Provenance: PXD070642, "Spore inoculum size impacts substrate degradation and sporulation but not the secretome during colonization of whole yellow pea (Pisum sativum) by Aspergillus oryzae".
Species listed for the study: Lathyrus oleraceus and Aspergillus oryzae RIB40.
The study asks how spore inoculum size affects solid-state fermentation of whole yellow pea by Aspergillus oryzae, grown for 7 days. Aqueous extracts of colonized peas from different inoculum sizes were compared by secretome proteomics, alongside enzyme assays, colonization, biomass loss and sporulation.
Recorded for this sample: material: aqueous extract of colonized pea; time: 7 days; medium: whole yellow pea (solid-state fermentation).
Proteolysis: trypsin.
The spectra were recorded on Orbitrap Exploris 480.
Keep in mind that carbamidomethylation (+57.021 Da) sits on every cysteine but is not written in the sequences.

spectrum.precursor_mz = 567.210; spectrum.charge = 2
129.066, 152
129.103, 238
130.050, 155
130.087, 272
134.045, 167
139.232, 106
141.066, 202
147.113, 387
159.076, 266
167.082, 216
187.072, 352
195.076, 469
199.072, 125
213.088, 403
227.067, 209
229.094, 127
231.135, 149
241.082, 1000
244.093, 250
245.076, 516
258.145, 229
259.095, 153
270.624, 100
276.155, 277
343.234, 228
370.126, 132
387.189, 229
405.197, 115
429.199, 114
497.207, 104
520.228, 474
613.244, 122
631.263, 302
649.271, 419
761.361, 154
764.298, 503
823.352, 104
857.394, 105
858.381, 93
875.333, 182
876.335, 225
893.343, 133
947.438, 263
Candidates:
- (pyro)-QEEDEDEEK	99%
PTMs: cyclisation to pyroglutamate on the N-terminus
Calculated monoisotopic mass: 1132.4044 Da
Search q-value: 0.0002
Precursor neutral mass: 1132.405 Da
Stretches of unproven order: Q1-E2
Assignments:
  129.103 y1-H2O
  130.087 y1-NH3
  147.113 y1
  213.088 a2
  227.067 internal-ED-H2O
  241.082 b2
  245.076 internal-ED
  258.145 y2-H2O
  259.095 internal-EE
  276.155 y2
  370.126 b3
  387.189 y3-H2O
  405.197 y3
  520.228 y4
  631.263 y5-H2O
  649.271 y5
  764.298 y6
  875.333 y7-H2O
  893.343 y7